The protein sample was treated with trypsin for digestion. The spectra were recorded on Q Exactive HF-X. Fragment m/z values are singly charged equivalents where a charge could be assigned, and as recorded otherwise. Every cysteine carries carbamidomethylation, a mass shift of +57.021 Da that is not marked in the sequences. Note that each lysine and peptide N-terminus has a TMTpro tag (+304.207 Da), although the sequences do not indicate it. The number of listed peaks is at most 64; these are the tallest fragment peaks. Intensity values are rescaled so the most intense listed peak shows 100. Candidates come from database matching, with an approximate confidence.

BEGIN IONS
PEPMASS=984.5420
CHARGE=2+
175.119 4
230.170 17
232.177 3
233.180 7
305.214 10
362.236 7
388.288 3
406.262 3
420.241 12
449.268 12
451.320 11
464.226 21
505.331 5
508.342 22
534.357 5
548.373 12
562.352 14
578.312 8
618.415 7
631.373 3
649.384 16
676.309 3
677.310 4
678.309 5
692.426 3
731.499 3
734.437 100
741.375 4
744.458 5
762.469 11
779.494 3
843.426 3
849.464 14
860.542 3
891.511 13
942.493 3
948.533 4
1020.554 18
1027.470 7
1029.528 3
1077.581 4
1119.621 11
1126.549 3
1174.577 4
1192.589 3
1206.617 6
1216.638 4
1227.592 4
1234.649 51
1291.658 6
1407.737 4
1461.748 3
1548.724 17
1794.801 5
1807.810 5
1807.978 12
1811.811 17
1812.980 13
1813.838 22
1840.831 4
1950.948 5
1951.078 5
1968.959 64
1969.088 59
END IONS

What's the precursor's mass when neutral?
1967.069 Da = 2 × (m/z − 1.00728).

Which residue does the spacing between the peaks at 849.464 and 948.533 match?
Between the peaks lies a gap of 99.069, matching valine (V), for which the residue mass is 99.068.

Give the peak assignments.
y1 +K = 451.320 | y2 +G = 508.342 | y4 +PE = 734.437 | y5 +D = 849.464 | y6 +V = 948.533 | y7 +E = 1077.581 | y8 +E = 1206.617 | b1 +G = 362.236 | b2 +S = 449.268 | b3 +I = 562.352 | b4 +S = 649.384 | b5 +I = 762.469 | b6 +E = 891.511 | b7 +E = 1020.554 | b8 +V = 1119.621 | b9 +D = 1234.649 | b4-H2O = 631.373 | b5-H2O = 744.458 | b9-H2O = 1216.638 | a3 = 534.357 | tag ion = 305.214

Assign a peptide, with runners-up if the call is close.
GSISIEEVDPEGK (prob. 99%)